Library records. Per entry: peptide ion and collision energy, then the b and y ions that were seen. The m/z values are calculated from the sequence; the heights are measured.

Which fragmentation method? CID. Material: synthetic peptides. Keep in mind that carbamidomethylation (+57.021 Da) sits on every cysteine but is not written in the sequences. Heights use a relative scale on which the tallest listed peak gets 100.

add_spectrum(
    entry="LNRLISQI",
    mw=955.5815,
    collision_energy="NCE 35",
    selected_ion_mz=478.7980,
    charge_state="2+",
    mz=[228.134,260.160,305.705,347.193,349.221,365.235,384.235,413.251,422.256,460.277,497.319,573.361,610.404,697.436,729.462,825.494,843.505],
    abundance=[2.0,5.0,2.0,53.0,2.0,1.0,7.0,55.0,47.0,20.0,11.0,4.0,100.0,15.0,5.0,20.0,3.0],
    ann=["b2","y2","b5++","y3","b6++","y6++","b3","b7++","y7++","y4","b4","y5","b5","b6","y6","b7","y7"]
)

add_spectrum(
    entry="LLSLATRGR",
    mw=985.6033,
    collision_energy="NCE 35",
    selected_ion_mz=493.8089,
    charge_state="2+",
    mz=[175.119,227.175,232.140,245.148,280.667,314.207,337.209,380.725,388.242,406.753,427.292,437.267,560.326,673.410,755.477,760.442,812.499],
    abundance=[9.1,36.4,13.6,9.1,9.1,22.7,27.3,90.9,4.5,100.0,4.5,63.6,27.3,13.6,18.2,50.0,22.7],
    ann=["y1","b2","y2","y4++","y5++","b3","y6++","y7++","y3","b8++","b4","y8++","y5","y6","b7","y7","b8"]
)

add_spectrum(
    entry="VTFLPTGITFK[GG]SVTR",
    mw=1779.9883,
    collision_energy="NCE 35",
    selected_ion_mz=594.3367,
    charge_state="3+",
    mz=[201.123,276.167,348.192,426.240,461.276,462.267,476.764,561.817,660.867,704.405,717.409,790.943,841.467,952.521],
    abundance=[5.0,1.0,3.0,1.0,5.0,3.0,2.0,4.0,38.0,1.0,18.0,100.0,10.0,1.0],
    ann=["b2","y2","b3","y6++","b4","y4","y7++","y9++","y11++","y5","y12++","y13++","y14++","y7"]
)

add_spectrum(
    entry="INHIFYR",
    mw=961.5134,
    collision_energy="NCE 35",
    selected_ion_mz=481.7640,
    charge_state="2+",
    mz=[175.119,228.134,338.182,365.193,368.200,425.222,485.251,598.335,735.394],
    abundance=[11.1,7.4,14.8,25.9,100.0,37.0,11.1,37.0,29.6],
    ann=["y1","b2","y2","b3","y5++","y6++","y3","y4","y5"]
)